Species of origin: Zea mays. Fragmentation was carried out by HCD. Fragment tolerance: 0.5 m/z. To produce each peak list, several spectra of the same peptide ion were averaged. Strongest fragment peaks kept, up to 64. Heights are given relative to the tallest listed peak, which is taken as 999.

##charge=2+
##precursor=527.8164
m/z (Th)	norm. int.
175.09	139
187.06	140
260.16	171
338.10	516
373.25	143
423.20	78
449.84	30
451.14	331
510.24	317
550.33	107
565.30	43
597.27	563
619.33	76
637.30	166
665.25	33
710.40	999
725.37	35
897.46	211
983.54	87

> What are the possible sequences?
ASSVLSHIIK
Conf.: firm

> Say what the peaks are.
y2 (260.16), y3 (373.25), y4 (510.24), y5 (597.27), b7-NH3 (665.25), y6 (710.40), y9 (983.54)

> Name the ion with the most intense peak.
That's y6 at m/z 710.40, in other words the last 6 residues (LSHIIK), charge 1+.

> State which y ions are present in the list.
y2, y3, y4, y5, y6 and y9.

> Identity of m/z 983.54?
That peak, m/z 983.54, is y9: the last 9 residues (SSVLSHIIK), charge 1+.